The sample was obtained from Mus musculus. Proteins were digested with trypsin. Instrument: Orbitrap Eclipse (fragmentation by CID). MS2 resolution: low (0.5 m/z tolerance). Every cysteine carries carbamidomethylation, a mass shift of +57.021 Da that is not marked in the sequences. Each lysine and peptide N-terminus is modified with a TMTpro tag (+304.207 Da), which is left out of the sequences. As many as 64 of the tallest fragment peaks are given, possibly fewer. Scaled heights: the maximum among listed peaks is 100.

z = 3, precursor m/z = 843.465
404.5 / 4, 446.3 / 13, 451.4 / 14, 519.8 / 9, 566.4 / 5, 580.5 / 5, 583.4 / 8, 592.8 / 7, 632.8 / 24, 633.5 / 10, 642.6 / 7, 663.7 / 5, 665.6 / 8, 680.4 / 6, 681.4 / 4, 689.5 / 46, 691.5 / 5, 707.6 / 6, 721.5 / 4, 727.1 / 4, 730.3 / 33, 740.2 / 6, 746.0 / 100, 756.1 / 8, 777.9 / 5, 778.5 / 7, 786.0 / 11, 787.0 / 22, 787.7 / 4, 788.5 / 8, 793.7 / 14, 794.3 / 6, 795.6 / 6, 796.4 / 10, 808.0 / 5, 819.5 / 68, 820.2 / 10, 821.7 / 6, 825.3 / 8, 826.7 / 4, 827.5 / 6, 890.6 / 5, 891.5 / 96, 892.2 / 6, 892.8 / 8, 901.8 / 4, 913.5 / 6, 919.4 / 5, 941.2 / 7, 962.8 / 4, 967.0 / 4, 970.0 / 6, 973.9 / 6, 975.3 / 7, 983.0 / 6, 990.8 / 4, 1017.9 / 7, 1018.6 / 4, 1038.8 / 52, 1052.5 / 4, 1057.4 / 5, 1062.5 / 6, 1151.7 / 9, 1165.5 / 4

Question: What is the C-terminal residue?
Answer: K, lysine.

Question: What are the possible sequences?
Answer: MEDLSLGDVLLFPIDDK, 0.99

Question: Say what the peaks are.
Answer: 446.3 [y5++], 451.4 [y1+], 519.8 [y6++], 566.4 [y2+], 583.4 [b8++], 632.8 [b9++ or y8++], 680.4 [b3+], 689.5 [b10++], 740.2 [y10++], 746.0 [b11++], 793.7 [b4+], 819.5 [b12++], 825.3 [y12++], 891.5 [y5+], 1038.8 [y6+], 1151.7 [y7+], 1165.5 [b8+]

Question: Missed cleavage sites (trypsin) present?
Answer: None.

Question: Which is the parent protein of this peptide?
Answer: Chromodomain-helicase-DNA-binding protein 1-like (Chd1l, Q9CXF7), residues 777 to 793.